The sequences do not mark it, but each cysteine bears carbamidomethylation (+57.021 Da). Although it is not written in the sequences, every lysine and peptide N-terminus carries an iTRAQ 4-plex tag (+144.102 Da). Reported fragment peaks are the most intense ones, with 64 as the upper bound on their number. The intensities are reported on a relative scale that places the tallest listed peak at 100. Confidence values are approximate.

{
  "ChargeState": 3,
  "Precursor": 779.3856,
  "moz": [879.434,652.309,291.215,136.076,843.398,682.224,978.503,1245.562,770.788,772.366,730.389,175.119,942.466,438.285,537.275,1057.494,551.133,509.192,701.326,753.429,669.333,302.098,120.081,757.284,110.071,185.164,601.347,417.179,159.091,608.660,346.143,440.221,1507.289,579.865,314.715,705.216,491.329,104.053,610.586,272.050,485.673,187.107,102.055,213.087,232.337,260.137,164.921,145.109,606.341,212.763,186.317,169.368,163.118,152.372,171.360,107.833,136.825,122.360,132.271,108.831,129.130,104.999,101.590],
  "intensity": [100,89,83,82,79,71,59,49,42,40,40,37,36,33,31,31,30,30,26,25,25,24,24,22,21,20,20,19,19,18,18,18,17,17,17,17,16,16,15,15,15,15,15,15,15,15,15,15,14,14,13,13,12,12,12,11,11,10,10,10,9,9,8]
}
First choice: AGYTDQVVIGMDVAASEFYR 0.99
Modified residues: only the fixed ones
Elemental formula: C101[13C]3H158N25[15N]O33S
Monoisotopic mass: 2335.1276 Da
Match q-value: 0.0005
From protein: Alpha-enolase (Eno1, P17182)
Protein's organism: Mus musculus
Ions assigned: Imm-E (102.055), Imm-M (104.053), Imm-F (120.081), Imm-Y (136.076), intact tag (145.109), y1 (175.119), int MDV (346.143), int IGMD (417.179), b4 (537.275), b5 (652.309), y5 (701.326), y6 (772.366), y7 (843.398), b7 (879.434), y8 (942.466), b8 (978.503), y9 (1057.494), y11 (1245.562)

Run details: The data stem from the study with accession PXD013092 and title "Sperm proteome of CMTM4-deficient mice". This sample is of Mus musculus origin. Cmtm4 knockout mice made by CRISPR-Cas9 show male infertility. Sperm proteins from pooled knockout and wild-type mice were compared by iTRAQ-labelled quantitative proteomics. Experimental condition: material: sperm; itraq mix: Cmtm4 knockout and wild type. Protease for the digest: trypsin. For these measurements the instrument was Q Exactive.